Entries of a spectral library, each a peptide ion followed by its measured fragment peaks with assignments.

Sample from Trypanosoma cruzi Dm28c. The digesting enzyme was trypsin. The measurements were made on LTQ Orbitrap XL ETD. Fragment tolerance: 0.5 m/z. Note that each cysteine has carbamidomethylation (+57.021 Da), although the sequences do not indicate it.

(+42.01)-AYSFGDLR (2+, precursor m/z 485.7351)
233.01: 4
251.12: 4
277.09: 16 (b2)
287.15: 3
288.18: 30 (y2)
289.12: 5
290.30: 3
307.13: 6
335.24: 12
336.19: 6
346.12: 31 (b3-H2O)
347.15: 6
364.12: 23 (b3)
370.25: 3
392.05: 3
400.30: 6
403.26: 11 (y3)
404.15: 4 (y3 13C)
420.28: 27 (y7-H2O(2+))
421.22: 8
422.34: 4
423.17: 3
427.20: 3
428.39: 7
429.30: 78 (y7(2+))
430.29: 3
439.24: 3
440.26: 13
441.28: 8
442.27: 4
449.40: 7
450.25: 8
451.30: 5
453.41: 4
454.52: 4
455.33: 5
456.16: 4
457.29: 6
458.36: 8
459.34: 3
460.25: 100 (y4)
461.21: 9 (y4 13C)
493.22: 39 (b4-H2O)
494.21: 7 (b4-H2O 13C)
511.12: 10 (b4)
512.12: 3 (b4 13C)
550.26: 4 (b5-H2O)
568.26: 12 (b5)
585.74: 10
588.41: 3
598.96: 5
607.31: 52 (y5)
608.26: 11 (y5 13C)
665.16: 12 (b6-H2O)
666.35: 4 (b6-H2O 13C)
672.22: 3
676.38: 6 (y6-H2O)
683.35: 4 (b6)
694.35: 39 (y6)
695.38: 9 (y6 13C)
704.28: 4
743.45: 4
796.31: 3 (b7)
857.41: 4 (y7)
Certainty: 0.99

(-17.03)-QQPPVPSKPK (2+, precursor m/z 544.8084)
226.22: 4
240.14: 3 (b2)
244.16: 5 (y2)
266.17: 32
267.12: 4
294.14: 13
295.12: 4
313.19: 9
337.14: 9 (b3)
393.26: 4
398.84: 5
406.20: 3 (a4)
416.39: 36 (y8-H2O(2+) or b4-H2O)
417.30: 3
425.35: 100 (y8(2+))
426.21: 3
434.37: 3
435.26: 3
448.89: 4
451.36: 3
455.34: 3
458.38: 3
459.30: 5 (y4)
462.45: 3
463.21: 3
464.38: 4
467.13: 4
479.51: 3
481.25: 5
482.38: 6
486.37: 4
488.35: 4
493.05: 3
497.22: 4
498.27: 6
499.22: 11
500.25: 7
501.27: 5
502.02: 4
504.07: 4
505.17: 12 (a5)
506.14: 6
508.17: 6
509.16: 7
510.16: 5
511.45: 4
512.45: 3
513.34: 5
514.27: 4
515.32: 6 (b5-H2O)
516.11: 7
517.16: 10
518.07: 4
518.77: 3
556.32: 76 (y5)
557.32: 19 (y5 13C)
587.41: 4
606.37: 4
637.32: 5
655.42: 4 (y6)
721.38: 3
752.41: 18 (y7)
753.40: 5 (y7 13C)
849.47: 8 (y8)
Certainty: 0.99

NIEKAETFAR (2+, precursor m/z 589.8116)
200.05: 12 (a2)
211.09: 5 (b2-NH3)
228.02: 9 (b2)
240.10: 11
357.21: 12 (b3)
375.22: 7 (y3-H2O)
393.19: 9 (y3)
411.82: 11 (y7(2+))
458.35: 6
467.39: 28
471.27: 5
476.32: 16 (y8(2+) or y4-H2O)
494.28: 26 (y4)
495.24: 10 (y4 13C)
502.32: 5
503.51: 5
508.31: 5
516.08: 5
523.36: 5
525.39: 5
526.38: 9
527.39: 11
528.38: 5
529.27: 5
530.26: 7
531.38: 8
532.58: 11
533.33: 5
536.48: 7
537.94: 28
539.22: 12 (b5-NH3)
540.27: 6
542.30: 6
543.24: 14
544.26: 17
545.29: 15
546.47: 5
547.42: 7
548.63: 7
549.49: 11
550.56: 6
552.34: 6
553.36: 12
554.27: 19
555.31: 8
556.27: 11 (b5)
557.26: 8
558.40: 15
559.23: 10
560.26: 16
561.20: 11
562.26: 16
563.36: 14
564.48: 6
623.29: 38 (y5)
624.35: 10 (y5 13C)
685.33: 5 (b6)
694.33: 100 (y6)
695.29: 29 (y6 13C)
704.00: 5
822.35: 42 (y7)
823.35: 19 (y7 13C)
951.39: 46 (y8)
952.44: 22 (y8 13C)
Certainty: 0.99